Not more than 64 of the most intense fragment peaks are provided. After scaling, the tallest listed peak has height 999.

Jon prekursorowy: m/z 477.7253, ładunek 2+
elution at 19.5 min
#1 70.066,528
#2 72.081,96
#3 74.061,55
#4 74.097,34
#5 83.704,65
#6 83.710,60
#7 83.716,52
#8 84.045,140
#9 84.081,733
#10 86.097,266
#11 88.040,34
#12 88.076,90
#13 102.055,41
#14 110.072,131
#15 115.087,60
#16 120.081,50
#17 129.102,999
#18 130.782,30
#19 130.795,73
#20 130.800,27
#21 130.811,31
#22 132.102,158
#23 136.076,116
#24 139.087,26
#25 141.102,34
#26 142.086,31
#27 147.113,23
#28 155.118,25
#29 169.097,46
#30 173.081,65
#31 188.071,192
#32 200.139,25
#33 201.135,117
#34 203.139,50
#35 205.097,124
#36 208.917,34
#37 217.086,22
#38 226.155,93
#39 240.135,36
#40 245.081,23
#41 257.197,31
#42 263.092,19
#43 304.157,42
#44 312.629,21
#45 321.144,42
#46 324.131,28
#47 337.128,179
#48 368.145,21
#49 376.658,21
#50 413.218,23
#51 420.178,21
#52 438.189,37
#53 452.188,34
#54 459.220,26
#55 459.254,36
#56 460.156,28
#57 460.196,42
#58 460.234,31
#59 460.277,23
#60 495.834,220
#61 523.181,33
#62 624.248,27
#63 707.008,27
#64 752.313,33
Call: YHHGEQAL
Est. probability: 0.90
Mass error: +0.5 ppm
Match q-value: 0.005
Protein match: DNA topoisomerase 2-beta (TOP2B, Q02880)
Protein's organism: Homo sapiens
Neutral mass: 953.436 Da
Residues the ladder does not order: Y1-H3
Assigned peaks:
* 84.05 = Imm-E-18
* 86.10 = Imm-L/I
* 102.06 = Imm-E
* 110.07 = Imm-H
* 132.10 = y1
* 136.08 = Imm-Y
* 203.14 = y2
* 312.63 = b5^2
* 368.15 = b6-17^2
* 376.66 = b6^2
* 420.18 = b3-18
* 438.19 = b3
* 460.23 = y4
* 624.25 = b5
* 752.31 = b6

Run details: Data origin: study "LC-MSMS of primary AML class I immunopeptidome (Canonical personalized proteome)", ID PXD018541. Taxon: Homo sapiens. No protease was added before measurement. Instrument of acquisition: Q Exactive HF.